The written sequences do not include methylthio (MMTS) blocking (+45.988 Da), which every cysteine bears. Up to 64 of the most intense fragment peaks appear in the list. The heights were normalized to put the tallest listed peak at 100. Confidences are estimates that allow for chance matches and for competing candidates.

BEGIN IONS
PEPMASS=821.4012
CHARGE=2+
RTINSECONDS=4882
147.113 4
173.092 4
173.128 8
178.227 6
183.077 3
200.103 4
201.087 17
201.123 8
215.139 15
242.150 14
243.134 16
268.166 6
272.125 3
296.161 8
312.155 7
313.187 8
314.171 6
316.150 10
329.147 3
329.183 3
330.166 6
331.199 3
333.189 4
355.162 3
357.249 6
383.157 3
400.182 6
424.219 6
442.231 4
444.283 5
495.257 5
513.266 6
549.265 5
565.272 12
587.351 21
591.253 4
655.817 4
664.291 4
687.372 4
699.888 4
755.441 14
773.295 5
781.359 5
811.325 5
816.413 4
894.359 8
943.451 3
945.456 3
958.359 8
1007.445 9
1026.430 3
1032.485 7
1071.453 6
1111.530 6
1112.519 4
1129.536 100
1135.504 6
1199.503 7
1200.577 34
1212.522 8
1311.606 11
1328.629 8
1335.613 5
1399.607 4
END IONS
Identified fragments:
- 147.113: y_1
- 173.092: a_2
- 183.077: b_2-H2O
- 200.103: QA internal
- 201.087: b_2
- 242.150: IQ internal
- 296.161: b_3-H2O
- 313.187: AIQ internal
- 314.171: b_3
- 357.249: y_3
- 424.219: b_4-H2O
- 442.231: b_4
- 444.283: y_4
- 495.257: b_5-H2O
- 513.266: b_5
- 565.272: y_10 2+
- 655.817: y_12-H2O 2+
- 687.372: y_6
- 816.413: y_7
- 945.456: y_8
- 1032.485: y_9
- 1111.530: y_10-H2O
- 1112.519: y_10-NH3
- 1129.536: y_10
- 1200.577: y_11
- 1311.606: y_12-NH3
- 1328.629: y_12
Peptide candidates:
#1 EAIQAPSEENESPLK, very strong, 99%
Chemical formula: C69H112N18O28
Error: -0.9 ppm
Explained intensity: 55%
Bond coverage: 11 of 14
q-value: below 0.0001
Stretches of unproven order: E1-A2, N10-E11, P13-L14
Further peaks fit a co-eluting peptide: IESIQLM(+15.99)M(+15.99)DSETGR/2 at m/z 821.38, with b_2 243.134, b_3 330.166, y_3 333.189, y_5 549.265, y_6 664.291, y_7 811.325, y_8 958.359, y_9 1071.453, y_10 1199.503

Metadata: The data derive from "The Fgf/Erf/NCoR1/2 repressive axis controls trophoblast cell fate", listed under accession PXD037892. Source organism: Mus musculus. The study asks how Fgf/Erk signalling inhibition in mouse trophoblast stem cells turns the repressor Erf into a partner of the NCoR1/2 co-repressor complex to drive differentiation. Flag-tagged Erf or Tbl1x was pulled down from nuclear extracts of PD0325901-treated cells and interactors were identified by mass spectrometry. These two runs are Tbl1x-3xFlag pull-downs after PD treatment. The sample: strain: TSGFP trophoblast stem cell line; material: trophoblast stem cells; genotype: Tbl1x-3xFlag overexpression; treatment: PD0325901; dose: 3 µM; extract: anti-FLAG co-immunoprecipitation of nuclear extract, on-bead digest; method: Orbitrap Fusion Lumos. Digested with trypsin. Fragmentation technique: HCD.